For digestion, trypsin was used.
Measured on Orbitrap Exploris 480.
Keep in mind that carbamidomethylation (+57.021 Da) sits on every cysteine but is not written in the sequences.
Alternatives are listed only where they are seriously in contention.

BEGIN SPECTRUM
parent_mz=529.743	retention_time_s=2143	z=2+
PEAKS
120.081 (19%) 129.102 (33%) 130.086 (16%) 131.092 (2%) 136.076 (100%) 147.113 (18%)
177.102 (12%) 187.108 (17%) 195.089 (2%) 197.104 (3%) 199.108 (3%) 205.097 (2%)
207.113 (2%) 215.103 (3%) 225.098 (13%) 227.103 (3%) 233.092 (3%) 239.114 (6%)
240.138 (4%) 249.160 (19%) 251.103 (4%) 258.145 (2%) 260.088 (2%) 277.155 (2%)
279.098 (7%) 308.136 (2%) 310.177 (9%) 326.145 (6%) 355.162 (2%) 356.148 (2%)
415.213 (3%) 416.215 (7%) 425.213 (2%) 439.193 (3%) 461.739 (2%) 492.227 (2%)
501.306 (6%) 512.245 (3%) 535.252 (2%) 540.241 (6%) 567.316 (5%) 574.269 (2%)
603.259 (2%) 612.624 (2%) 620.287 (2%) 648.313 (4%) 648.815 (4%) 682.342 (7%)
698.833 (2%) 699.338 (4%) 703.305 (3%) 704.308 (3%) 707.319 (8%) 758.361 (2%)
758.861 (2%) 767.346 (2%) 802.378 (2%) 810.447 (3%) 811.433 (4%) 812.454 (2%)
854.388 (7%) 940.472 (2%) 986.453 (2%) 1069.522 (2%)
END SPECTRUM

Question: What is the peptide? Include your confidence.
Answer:
1. GFFSQTDEK (high, 99%)

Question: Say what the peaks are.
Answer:
147.113 → y1
492.227 → y4
620.287 → y5
707.319 → y6
854.388 → y7
205.097 → b2
439.193 → b4
129.102 → y1-18
130.086 → y1-17
258.145 → y2-18
603.259 → y5-17
177.102 → a2
120.081 → imm F
131.092 → y1-17 M+1

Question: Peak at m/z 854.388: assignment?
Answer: The peak at m/z 854.388 is y7: the last 7 residues (FSQTDEK), charge 1+.

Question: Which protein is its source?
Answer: VWFA domain-containing protein (A0A8P4KMT6), residues 685 to 693; number of other genes with the same peptide: 3.